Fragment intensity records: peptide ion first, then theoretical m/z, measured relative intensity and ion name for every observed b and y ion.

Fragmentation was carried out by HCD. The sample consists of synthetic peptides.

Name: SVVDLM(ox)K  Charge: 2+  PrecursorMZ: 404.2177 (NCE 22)
Mz=147.113 | y=0.01 | label=y(1)
Mz=187.108 | y=0.41 | label=b(2)
Mz=286.176 | y=0.02 | label=b(3)
Mz=294.148 | y=0.03 | label=y(2)
Mz=311.167 | y=0.06 | label=y(5)²⁺
Mz=360.702 | y=0.02 | label=y(6)²⁺
Mz=401.203 | y=0.01 | label=b(4)
Mz=407.232 | y=0.07 | label=y(3)
Mz=514.287 | y=0.01 | label=b(5)
Mz=522.259 | y=0.16 | label=y(4)
Mz=621.328 | y=1.00 | label=y(5)
Mz=661.323 | y=0.01 | label=b(6)
Mz=720.396 | y=0.01 | label=y(6)

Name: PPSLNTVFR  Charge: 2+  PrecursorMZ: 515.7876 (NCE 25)
Mz=175.119 | y=0.05 | label=y(1)
Mz=195.113 | y=0.03 | label=b(2)
Mz=282.145 | y=0.02 | label=b(3)
Mz=322.187 | y=0.01 | label=y(2)
Mz=395.229 | y=0.02 | label=b(4)
Mz=421.256 | y=0.02 | label=y(3)
Mz=467.261 | y=1.00 | label=y(8)²⁺
Mz=509.272 | y=0.01 | label=b(5)
Mz=522.303 | y=0.03 | label=y(4)
Mz=636.346 | y=0.09 | label=y(5)
Mz=709.388 | y=0.02 | label=b(7)
Mz=749.430 | y=0.05 | label=y(6)
Mz=836.462 | y=0.20 | label=y(7)
Mz=856.456 | y=0.03 | label=b(8)
Mz=933.515 | y=0.42 | label=y(8)

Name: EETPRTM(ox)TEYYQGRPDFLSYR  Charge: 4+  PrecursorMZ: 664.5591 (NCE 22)
Mz=175.119 | y=0.02 | label=y(1)
Mz=213.111 | y=0.01 | label=y(3)²⁺
Mz=259.092 | y=0.13 | label=b(2)
Mz=360.140 | y=0.03 | label=b(3)
Mz=413.547 | y=0.03 | label=y(10)³⁺
Mz=425.214 | y=0.02 | label=y(3)
Mz=467.902 | y=0.16 | label=y(11)³⁺
Mz=522.256 | y=0.14 | label=y(12)³⁺
Mz=546.237 | y=0.02 | label=b(9)²⁺
Mz=555.788 | y=0.31 | label=y(9)²⁺
Mz=565.271 | y=0.03 | label=y(13)³⁺
Mz=598.953 | y=0.04 | label=y(14)³⁺
Mz=619.817 | y=0.46 | label=y(10)²⁺
Mz=647.965 | y=0.03 | label=y(15)³⁺
Mz=685.367 | y=0.04 | label=y(5)
Mz=701.349 | y=0.86 | label=y(11)²⁺
Mz=733.681 | y=0.09 | label=y(17)³⁺
Mz=766.032 | y=0.74 | label=y(18)³⁺
Mz=782.881 | y=1.00 | label=y(12)²⁺
Mz=799.715 | y=0.46 | label=y(19)³⁺
Mz=800.394 | y=0.47 | label=y(6)
Mz=842.729 | y=0.03 | label=y(20)³⁺
Mz=847.402 | y=0.15 | label=y(13)²⁺
Mz=897.926 | y=0.13 | label=y(14)²⁺

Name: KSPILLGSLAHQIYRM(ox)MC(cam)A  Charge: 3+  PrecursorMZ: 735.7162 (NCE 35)
Mz=157.097 | y=0.51 | label=b(3)²⁺
Mz=216.134 | y=0.73 | label=b(2)
Mz=250.086 | y=0.47 | label=y(2)
Mz=270.181 | y=0.08 | label=b(5)²⁺
Mz=313.187 | y=0.08 | label=b(3)
Mz=426.271 | y=0.08 | label=b(4)
Mz=528.161 | y=0.07 | label=y(4)
Mz=539.355 | y=0.10 | label=b(5)
Mz=559.340 | y=0.09 | label=b(11)²⁺
Mz=613.267 | y=0.57 | label=y(9)²⁺
Mz=623.369 | y=0.17 | label=b(12)²⁺
Mz=648.786 | y=0.18 | label=y(10)²⁺
Mz=684.263 | y=0.25 | label=y(5)
Mz=748.844 | y=0.09 | label=y(12)²⁺
Mz=777.355 | y=0.55 | label=y(13)²⁺
Mz=796.493 | y=0.13 | label=b(8)
Mz=833.897 | y=0.73 | label=y(14)²⁺
Mz=847.326 | y=0.54 | label=y(6)
Mz=890.439 | y=1.00 | label=y(15)²⁺
Mz=946.981 | y=0.15 | label=y(16)²⁺
Mz=960.410 | y=0.52 | label=y(7)
Mz=980.614 | y=0.21 | label=b(10)
Mz=995.507 | y=0.43 | label=y(17)²⁺
Mz=1039.023 | y=0.12 | label=y(18)²⁺
Mz=1088.469 | y=0.52 | label=y(8)
Mz=1225.527 | y=0.26 | label=y(9)
Mz=1296.565 | y=0.13 | label=y(10)

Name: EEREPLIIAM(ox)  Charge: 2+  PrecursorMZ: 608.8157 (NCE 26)
Mz=166.053 | y=0.64 | label=y(1)
Mz=237.090 | y=0.96 | label=y(2)
Mz=350.174 | y=0.31 | label=y(3)
Mz=377.690 | y=0.02 | label=b(6)²⁺
Mz=415.194 | y=0.01 | label=b(3)
Mz=434.232 | y=0.11 | label=b(7)²⁺
Mz=463.258 | y=0.04 | label=y(4)
Mz=490.774 | y=0.15 | label=b(8)²⁺
Mz=526.293 | y=0.07 | label=b(9)²⁺
Mz=544.236 | y=0.04 | label=b(4)
Mz=673.395 | y=0.02 | label=y(6)
Mz=754.373 | y=0.16 | label=b(6)
Mz=867.457 | y=0.87 | label=b(7)
Mz=958.539 | y=0.01 | label=y(8)
Mz=980.541 | y=1.00 | label=b(8)
Mz=1051.578 | y=0.55 | label=b(9)

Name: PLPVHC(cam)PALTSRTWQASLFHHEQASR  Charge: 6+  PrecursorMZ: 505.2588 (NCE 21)
Mz=211.144 | y=0.47 | label=b(2)
Mz=272.666 | y=0.06 | label=b(5)²⁺
Mz=333.188 | y=0.06 | label=y(3)
Mz=337.830 | y=0.07 | label=y(8)³⁺
Mz=352.681 | y=0.25 | label=b(6)²⁺
Mz=364.178 | y=0.07 | label=y(6)²⁺
Mz=375.525 | y=0.07 | label=y(9)³⁺
Mz=401.207 | y=0.04 | label=b(7)²⁺
Mz=404.535 | y=0.16 | label=y(10)³⁺
Mz=428.214 | y=0.09 | label=y(11)³⁺
Mz=432.707 | y=0.31 | label=y(7)²⁺
Mz=436.726 | y=0.18 | label=b(8)²⁺
Mz=461.247 | y=0.07 | label=y(4)
Mz=493.268 | y=0.17 | label=b(9)²⁺
Mz=539.617 | y=0.10 | label=b(14)³⁺
Mz=544.324 | y=0.05 | label=b(5)
Mz=562.783 | y=0.70 | label=y(9)²⁺
Mz=582.303 | y=0.63 | label=b(15)³⁺
Mz=587.308 | y=0.14 | label=b(11)²⁺
Mz=590.289 | y=0.09 | label=y(5)
Mz=605.982 | y=0.23 | label=b(16)³⁺
Mz=606.299 | y=1.00 | label=y(10)²⁺
Mz=634.993 | y=0.12 | label=b(17)³⁺
Mz=641.818 | y=0.44 | label=y(11)²⁺
Mz=647.654 | y=0.14 | label=y(16)³⁺
Mz=681.337 | y=0.40 | label=y(17)³⁺
Mz=704.355 | y=0.08 | label=b(6)
Mz=719.031 | y=0.17 | label=y(18)³⁺
Mz=727.348 | y=0.10 | label=y(6)
Mz=872.951 | y=0.05 | label=b(15)²⁺